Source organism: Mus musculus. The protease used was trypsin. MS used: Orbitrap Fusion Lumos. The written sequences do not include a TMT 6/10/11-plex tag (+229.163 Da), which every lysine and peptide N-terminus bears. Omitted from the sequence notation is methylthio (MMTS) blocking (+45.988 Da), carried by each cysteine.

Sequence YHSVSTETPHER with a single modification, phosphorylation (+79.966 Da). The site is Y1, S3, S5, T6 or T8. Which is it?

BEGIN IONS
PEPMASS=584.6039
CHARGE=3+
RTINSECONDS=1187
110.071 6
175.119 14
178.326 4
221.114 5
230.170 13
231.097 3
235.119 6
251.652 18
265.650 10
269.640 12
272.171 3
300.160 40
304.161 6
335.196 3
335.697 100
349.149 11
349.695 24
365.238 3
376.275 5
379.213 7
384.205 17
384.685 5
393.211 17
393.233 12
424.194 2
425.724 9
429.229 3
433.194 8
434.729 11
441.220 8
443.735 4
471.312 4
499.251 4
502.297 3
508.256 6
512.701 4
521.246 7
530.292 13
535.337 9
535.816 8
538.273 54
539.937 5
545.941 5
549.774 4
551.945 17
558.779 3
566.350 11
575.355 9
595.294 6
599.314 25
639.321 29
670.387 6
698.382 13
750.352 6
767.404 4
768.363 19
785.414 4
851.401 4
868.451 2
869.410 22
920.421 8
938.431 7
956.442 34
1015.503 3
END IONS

Site assignment: S3 (YHS(+79.97)VSTETPHER). Ion(s) b2^2 at 265.650, b1 at 393.233 and b2 at 530.292: match for S3, no match for Y1. Checked against b3^2 at 349.149 and y8 at 956.442: S3 fits, no fit for S5. Evidence: b3^2 at 349.149, y7 at 869.410 and y8 at 956.442. Fits S3. Does not fit T6.

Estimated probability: 99%
Annotated peaks: immonium H = 110.071; y1 = 175.119; y3^2 = 221.114; tag ion = 230.170; int. TE = 231.097; int. PH = 235.119; b2^2 = 265.650; y4^2 = 269.640; b3-H3PO4^2 = 300.160; y2 = 304.161; b3^2 = 349.149; b4-H3PO4^2 = 349.695; a1 = 365.238; y6^2 = 384.685; b5-H3PO4^2 = 393.211; b1 = 393.233; y3-NH3 = 424.194; b5-H2O^2 = 433.194; y3 = 441.220; b6-H3PO4^2 = 443.735; a2 = 502.297; b7-H3PO4^2 = 508.256; y4-NH3 = 521.246; b2 = 530.292; y4 = 538.273; parent-H3PO4^3 = 551.945; b8-H3PO4^2 = 558.779; b3-H3PO4 = 599.314; y5 = 639.321; b4-H3PO4 = 698.382; y6-H2O = 750.352; y6 = 768.363; b5-H3PO4 = 785.414; y7-H2O = 851.401; y7 = 869.410; y8-H2O = 938.431; y8 = 956.442; b7-H3PO4 = 1015.503